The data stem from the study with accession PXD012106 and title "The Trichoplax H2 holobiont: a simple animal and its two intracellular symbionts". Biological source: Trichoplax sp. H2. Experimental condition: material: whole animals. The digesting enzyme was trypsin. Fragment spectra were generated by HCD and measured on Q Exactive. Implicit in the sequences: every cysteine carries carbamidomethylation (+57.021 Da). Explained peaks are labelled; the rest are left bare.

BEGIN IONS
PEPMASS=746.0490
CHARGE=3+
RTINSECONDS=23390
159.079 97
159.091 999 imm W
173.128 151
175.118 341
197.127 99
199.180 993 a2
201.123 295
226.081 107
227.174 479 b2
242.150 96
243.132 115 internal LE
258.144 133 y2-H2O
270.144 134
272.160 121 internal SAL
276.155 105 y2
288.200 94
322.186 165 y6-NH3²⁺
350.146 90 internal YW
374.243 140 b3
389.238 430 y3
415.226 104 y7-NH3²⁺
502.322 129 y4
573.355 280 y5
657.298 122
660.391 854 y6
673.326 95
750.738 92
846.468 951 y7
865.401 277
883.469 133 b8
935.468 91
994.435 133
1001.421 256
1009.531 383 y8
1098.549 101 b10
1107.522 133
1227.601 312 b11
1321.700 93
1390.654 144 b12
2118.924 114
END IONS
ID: LIFVHSADTNEYWSALLEK
P(correct): 99%
Modifications: none
Molecular formula: C104H154N24O31
Calculated monoisotopic mass: 2235.1212 Da
Share of listed intensity explained: 72%